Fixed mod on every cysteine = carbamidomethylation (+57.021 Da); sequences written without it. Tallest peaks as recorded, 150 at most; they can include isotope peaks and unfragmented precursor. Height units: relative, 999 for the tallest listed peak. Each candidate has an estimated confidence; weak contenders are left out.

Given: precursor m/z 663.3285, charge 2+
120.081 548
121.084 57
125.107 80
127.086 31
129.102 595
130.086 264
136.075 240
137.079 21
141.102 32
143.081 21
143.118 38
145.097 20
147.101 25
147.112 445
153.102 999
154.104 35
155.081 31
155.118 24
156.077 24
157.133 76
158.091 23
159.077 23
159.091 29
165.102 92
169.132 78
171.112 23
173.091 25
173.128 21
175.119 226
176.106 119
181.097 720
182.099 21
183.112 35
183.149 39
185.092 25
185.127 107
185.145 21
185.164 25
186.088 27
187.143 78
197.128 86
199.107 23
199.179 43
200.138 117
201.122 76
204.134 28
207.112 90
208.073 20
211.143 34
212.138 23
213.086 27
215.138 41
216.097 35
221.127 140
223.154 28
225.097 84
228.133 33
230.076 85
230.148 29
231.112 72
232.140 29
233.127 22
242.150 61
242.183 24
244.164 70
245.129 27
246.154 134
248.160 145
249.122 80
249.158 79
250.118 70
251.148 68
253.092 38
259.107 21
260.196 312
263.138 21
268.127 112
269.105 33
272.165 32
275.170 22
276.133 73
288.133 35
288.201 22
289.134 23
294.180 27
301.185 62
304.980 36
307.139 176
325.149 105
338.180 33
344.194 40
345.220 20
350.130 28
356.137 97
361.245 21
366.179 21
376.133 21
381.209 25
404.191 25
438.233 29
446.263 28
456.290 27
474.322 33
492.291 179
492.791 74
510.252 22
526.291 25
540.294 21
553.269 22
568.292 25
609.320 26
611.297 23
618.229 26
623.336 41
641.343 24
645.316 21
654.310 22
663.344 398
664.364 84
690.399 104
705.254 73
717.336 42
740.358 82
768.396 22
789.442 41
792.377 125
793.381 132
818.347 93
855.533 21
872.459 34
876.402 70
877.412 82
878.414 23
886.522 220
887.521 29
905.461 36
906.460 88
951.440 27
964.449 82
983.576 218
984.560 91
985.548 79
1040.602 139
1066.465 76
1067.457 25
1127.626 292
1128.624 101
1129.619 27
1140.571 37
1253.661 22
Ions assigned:
y_1 +K: 147.112
y_2 +I: 260.196
y_4 +AD: 446.263
y_5 +Y: 609.320
y_6 +M: 740.358
y_7 +H: 877.412
y_8 +S: 964.449
b_2 +FT: 249.122
b_6: 717.336
b_8 +YA: 951.440
b_9 +D: 1066.465
y_1-18: 129.102
y_1-17: 130.086
y_2-18: 242.183
b_2-18: 231.112
b_3-18: 344.194
b_5-18: 568.292
a_2: 221.127
int ISH: 338.180
int YAD: 350.130
int SHM: 356.137
F immonium: 120.081
Y immonium: 136.075
F immonium 13C: 121.084
Y immonium 13C: 137.079
y_7 13C: 878.414
Call: FTISHMYADIK
ID confidence: 0.99
Could also be: none in contention
Formula: C61H92N14O17S
Calculated mass: 1324.6486 Da
Bond coverage: 9 of 10
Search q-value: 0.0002
Protein: General transcription factor IIH subunit 1 (Gtf2h1, Q9DBA9)
Precursor neutral mass: 1324.642 Da

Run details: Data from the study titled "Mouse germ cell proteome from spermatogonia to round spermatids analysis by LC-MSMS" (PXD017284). Source species: Mus musculus. The sample: material: male germ cells; fraction: fraction 4. The peptides result from digestion with trypsin. Acquired on Q Exactive HF with HCD.